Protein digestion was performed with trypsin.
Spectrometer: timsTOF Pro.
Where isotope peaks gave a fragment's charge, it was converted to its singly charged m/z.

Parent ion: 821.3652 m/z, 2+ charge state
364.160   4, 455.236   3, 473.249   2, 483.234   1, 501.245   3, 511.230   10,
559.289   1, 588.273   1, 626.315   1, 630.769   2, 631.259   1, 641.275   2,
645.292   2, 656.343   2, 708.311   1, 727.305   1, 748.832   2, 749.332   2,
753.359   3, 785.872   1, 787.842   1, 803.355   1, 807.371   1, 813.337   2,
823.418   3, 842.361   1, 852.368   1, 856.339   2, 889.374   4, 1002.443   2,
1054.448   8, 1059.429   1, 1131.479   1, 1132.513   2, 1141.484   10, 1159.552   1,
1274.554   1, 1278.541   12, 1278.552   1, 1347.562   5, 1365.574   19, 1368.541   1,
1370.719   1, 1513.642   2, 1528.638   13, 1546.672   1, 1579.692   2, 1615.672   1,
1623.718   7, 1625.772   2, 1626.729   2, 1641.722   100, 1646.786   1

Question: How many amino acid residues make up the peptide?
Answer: 14 residues in total.

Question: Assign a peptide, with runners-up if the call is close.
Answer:
- IYSHSGEDIEFGC[Carbamidomethyl]K (0.99)

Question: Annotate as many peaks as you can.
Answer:
prec 1641.722
y12 1365.574
y13 1528.638
y11 1278.541
y4 511.230
y10 1141.484
y9 1054.448
y12-18 1347.562
y3 364.160
b8 889.374
b4 501.245
y6 753.359
b9 1002.443
a4 473.249
b11-18(2+) 630.769
b6 645.292
b10 1131.479
y11-17(2+) 631.259
b5 588.273
b11 1278.552
b4-18 483.234